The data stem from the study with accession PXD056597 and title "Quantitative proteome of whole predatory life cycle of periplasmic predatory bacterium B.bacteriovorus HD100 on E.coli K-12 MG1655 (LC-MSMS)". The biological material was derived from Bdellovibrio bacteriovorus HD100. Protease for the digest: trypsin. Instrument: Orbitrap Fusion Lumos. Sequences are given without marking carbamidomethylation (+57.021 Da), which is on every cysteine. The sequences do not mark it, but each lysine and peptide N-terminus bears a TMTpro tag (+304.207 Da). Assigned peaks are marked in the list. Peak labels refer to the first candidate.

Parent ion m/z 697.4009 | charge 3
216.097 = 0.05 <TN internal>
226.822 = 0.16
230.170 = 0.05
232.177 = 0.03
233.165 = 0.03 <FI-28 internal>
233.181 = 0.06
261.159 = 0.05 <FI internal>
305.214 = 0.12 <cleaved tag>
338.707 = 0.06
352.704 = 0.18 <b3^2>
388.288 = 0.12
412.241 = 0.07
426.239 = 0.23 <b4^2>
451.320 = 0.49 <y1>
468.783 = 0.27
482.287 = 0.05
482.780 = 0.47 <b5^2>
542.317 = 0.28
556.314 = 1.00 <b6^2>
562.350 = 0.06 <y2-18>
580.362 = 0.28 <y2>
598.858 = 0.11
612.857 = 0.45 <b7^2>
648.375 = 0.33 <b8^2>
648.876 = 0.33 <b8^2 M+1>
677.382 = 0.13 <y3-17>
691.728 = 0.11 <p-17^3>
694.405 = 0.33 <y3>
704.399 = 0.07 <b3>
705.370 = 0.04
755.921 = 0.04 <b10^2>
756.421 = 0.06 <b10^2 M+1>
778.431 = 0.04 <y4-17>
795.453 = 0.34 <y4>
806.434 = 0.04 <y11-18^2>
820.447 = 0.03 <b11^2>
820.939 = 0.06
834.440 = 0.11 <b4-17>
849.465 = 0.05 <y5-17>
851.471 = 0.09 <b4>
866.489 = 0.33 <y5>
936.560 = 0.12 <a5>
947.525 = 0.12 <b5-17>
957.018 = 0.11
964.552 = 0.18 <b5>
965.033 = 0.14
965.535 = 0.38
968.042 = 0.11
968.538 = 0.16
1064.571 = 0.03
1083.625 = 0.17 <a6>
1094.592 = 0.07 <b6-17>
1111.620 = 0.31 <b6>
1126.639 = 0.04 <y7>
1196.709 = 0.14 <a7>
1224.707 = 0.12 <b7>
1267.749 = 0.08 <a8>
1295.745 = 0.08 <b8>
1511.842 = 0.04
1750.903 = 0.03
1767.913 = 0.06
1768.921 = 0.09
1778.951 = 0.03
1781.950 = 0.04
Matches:
* RNEFIFIATNEK (99%)
Modified residues: only the fixed ones
Formula: C83[13C]14H154N20[15N]4O26
Mass error: -0.4 ppm
Matched intensity: 74%
Bonds covered: 9 of 11
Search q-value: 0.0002
Protein match: Prepilin-type N-terminal cleavage/methylation domain-containing protein (Bd2724, Q6MJP6)
Residues: 109-120
Order not fixed by the main ion series: R1-E3